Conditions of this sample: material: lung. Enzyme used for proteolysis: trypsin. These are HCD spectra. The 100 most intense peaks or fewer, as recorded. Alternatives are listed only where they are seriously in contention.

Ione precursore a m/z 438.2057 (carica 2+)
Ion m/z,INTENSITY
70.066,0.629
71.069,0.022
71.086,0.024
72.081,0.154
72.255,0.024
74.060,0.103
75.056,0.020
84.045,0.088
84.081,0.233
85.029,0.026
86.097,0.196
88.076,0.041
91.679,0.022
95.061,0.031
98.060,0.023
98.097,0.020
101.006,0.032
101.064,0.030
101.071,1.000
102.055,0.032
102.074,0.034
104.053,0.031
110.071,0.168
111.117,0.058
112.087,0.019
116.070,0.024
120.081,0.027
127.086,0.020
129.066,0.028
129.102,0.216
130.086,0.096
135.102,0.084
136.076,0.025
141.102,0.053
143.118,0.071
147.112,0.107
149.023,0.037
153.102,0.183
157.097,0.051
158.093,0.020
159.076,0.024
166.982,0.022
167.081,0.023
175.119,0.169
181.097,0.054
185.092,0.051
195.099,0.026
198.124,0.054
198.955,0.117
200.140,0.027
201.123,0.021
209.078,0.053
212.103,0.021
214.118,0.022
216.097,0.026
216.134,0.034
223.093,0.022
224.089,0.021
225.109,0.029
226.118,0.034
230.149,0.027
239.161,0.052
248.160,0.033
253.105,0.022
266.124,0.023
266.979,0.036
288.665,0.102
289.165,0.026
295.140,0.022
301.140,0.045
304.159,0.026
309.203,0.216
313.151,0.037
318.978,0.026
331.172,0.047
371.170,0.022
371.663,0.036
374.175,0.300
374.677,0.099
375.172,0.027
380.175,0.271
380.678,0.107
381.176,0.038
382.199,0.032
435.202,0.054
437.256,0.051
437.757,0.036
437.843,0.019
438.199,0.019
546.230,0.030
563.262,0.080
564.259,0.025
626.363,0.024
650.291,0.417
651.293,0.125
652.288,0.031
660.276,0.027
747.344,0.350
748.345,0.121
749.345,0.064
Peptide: (+57.02)-APSQMER
Est. probability: 0.85
Modified residues: carbamidomethylation on the N-terminus | Mass error: +0.2 ppm | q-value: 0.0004 | Order taken from the database: none
Fragment matches: y1+ = 175.12 | y2+ = 304.16 | y3+ = 435.20 | y4+ = 563.26 | y5+ = 650.29 | y6+ = 747.34 | y6++ = 374.18 | b1+ = 129.07 | b2+ = 226.12 | b3+ = 313.15 | y1-NH3+ = 158.09 | y4-NH3+ = 546.23 | b3-H2O+ = 295.14 | a1+ = 101.07 | a2+ = 198.12 | int PS-CO = 157.10 | int PS-H2O = 167.08 | int PS = 185.09 | int SQ = 216.10 | imm. P = 70.07 | imm. E-H2O = 84.05 | imm. E = 102.06 | imm. M = 104.05 | imm. R-NH3 = 112.09 | imm. P isotope = 71.07 | a1+ isotope = 102.07 | y6++ isotope = 374.68 | y5+ isotope = 651.29 | y6+ isotope = 748.35 | y6+ 2nd isotope = 749.35